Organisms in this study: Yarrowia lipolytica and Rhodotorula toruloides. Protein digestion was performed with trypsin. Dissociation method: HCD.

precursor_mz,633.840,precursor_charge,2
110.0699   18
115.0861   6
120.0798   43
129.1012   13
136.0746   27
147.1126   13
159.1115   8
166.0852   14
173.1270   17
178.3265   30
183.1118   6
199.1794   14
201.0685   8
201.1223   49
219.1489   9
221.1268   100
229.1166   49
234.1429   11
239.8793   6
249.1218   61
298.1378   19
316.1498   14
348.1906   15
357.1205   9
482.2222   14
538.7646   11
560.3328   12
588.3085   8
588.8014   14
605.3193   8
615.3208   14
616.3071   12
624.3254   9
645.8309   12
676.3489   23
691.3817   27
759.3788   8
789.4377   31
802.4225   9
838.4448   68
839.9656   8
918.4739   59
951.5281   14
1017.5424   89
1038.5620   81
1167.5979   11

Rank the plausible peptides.
VESIFMSGGLVK, probability 0.99

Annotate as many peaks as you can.
147.11 → y(1)
560.33 → y(6)
691.38 → y(7)
838.44 → y(8)
951.53 → y(9)
1038.56 → y(10)
1167.60 → y(11)
229.12 → b(2)
316.15 → b(3)
129.10 → y(1)-H2O
298.14 → b(3)-H2O
201.12 → a(2)
348.19 → internal SIF
120.08 → immonium F

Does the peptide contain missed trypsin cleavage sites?
Missed sites: 0.

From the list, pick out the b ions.
b2 and b3.